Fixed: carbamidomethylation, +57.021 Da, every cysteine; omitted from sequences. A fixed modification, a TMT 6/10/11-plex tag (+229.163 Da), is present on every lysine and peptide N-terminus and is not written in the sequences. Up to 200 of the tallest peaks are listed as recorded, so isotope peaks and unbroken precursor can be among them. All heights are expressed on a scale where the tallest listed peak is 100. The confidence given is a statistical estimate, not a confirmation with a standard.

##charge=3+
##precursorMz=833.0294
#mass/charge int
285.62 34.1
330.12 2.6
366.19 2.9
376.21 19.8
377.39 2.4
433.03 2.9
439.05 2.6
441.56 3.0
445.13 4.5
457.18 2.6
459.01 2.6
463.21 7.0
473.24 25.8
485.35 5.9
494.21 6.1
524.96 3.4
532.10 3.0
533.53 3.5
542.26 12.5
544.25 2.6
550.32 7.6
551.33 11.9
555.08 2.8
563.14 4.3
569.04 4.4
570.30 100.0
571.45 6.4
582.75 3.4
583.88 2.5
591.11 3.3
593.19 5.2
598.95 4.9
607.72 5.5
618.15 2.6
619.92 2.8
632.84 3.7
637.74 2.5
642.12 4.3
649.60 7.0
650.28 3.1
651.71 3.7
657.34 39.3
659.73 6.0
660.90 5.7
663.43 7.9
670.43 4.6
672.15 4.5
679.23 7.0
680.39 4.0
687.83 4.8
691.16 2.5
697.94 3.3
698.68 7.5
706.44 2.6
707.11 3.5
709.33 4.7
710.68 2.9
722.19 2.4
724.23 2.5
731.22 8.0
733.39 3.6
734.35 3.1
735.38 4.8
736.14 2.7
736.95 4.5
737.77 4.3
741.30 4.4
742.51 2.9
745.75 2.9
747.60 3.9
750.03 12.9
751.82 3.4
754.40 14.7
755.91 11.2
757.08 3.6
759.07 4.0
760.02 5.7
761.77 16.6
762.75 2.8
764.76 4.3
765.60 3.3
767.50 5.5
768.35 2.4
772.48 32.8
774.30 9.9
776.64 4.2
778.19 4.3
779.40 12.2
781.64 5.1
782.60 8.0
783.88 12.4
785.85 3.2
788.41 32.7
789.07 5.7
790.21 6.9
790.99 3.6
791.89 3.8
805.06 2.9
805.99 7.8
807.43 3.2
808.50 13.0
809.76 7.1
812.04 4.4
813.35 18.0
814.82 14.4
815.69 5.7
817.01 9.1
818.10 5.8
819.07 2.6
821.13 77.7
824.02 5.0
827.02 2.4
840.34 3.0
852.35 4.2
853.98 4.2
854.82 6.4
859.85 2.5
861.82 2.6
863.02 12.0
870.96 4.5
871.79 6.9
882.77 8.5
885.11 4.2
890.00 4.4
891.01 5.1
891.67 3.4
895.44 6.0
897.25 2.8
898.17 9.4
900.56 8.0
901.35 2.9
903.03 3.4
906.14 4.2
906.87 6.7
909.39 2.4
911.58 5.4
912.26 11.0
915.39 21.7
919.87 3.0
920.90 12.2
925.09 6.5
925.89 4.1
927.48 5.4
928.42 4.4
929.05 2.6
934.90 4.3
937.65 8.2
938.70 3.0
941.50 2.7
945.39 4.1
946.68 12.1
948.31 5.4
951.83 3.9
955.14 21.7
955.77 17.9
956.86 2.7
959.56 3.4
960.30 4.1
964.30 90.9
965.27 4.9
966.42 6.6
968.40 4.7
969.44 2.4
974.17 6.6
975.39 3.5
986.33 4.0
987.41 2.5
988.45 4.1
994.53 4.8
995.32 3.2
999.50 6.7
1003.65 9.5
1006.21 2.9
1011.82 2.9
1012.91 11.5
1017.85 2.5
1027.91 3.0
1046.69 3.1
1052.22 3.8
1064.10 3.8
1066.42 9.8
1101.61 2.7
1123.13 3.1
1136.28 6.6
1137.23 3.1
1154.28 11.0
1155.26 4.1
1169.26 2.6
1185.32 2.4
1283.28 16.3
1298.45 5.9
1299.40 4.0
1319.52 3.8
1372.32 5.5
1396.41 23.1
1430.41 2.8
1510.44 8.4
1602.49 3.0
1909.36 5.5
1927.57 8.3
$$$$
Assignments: y3++ (285.62) | y1 (376.21) | y1 isotope (377.39) | b3-H3PO4 (457.18) | y2 (473.24) | b4-H3PO4 (544.25) | y8++ (551.33) | b3 (555.08) | y3 (570.30) | y3 isotope (571.45) | y4 (657.34) | y5-H2O (754.40) | b11++ (755.91) | y5 (772.48) | b13-H3PO4++ (814.82) | b14-H2O++ or b14-NH3++ (912.26) | b15-H3PO4++ (915.39) | b14++ (920.90) | b15-H2O++ or b15-NH3++ (955.77) | b15++ (964.30) | b16++ (1012.91) | b8-H2O (1136.28) | b8-H2O isotope (1137.23) | b8 (1154.28) | b8 isotope (1155.26) | b9 (1283.28) | b10-H3PO4 (1298.45) | b10-H3PO4 isotope (1299.40) | b10 (1396.41) | b11 (1510.44) | b15 (1927.57)
Top candidate: SAS(ph)SDTS(ph)EELNSQDSPPK
Assignment confidence: outside chance
Alternatives: SASS(ph)DTS(ph)EELNSQDSPPK, outside chance; SASS(ph)DT(ph)SEELNSQDSPPK, outside chance; SAS(ph)SDT(ph)SEELNSQDSPPK, outside chance
These differ only in where the modification sits.
Measured neutral mass: 2496.066 Da

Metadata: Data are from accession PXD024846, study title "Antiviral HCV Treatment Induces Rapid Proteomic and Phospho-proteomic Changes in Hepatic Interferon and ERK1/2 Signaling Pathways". The sample was sourced from Homo sapiens. Conditions of this sample: material: liver biopsy; clinical group: chronic hepatitis C virus infection; treatment: before and after direct-acting antiviral therapy mixed in TMT plex. Mass spectrometer: Orbitrap Fusion. Fragments were measured at unit resolution, so match them within 0.5 m/z.